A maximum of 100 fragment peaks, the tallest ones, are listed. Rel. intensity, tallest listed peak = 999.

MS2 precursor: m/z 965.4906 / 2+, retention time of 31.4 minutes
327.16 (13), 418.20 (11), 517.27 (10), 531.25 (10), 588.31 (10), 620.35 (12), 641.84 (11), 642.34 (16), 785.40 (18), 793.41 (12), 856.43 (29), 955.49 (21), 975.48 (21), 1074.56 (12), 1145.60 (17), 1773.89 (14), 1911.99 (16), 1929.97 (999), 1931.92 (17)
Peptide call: GVSTGFVHAVSTAQAVQDR, 99%
Modified residues: none
Theoretical neutral mass: 1928.9704 Da
Precursor mass error: -2.0 ppm
Intensity explained: 96%
Bonds covered: 9 of 18
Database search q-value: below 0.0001
Species: Caulobacter vibrioides
Precursor neutral mass: 1928.967 Da
Order taken from the database: G1-V2, S3-T4, G5-V7, S11-Q14, Q17-R19
Peaks accounted for: y3 +QDR (418.20) | y4 +V (517.27) | y5 +A (588.31) | y9 (975.48) | y10 +V (1074.56) | y11 +A (1145.60) | y12 2+ +H (641.84) | y15 2+ +GFV (793.41) | y17 +ST (1773.89) | b8 (785.40) | b9 +A (856.43) | b10 +V (955.49) | b4-H2O (327.16) | b6-H2O (531.25) | precursor (1929.97) | y12 2+ isotope (642.34)

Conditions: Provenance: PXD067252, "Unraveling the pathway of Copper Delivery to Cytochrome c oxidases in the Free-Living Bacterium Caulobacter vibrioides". This sample is of Caulobacter vibrioides NA1000 origin. Conditions of this sample: strain: NA1000; material: whole cells. Proteins were subjected to digestion with trypsin. For these measurements the instrument was timsTOF Pro.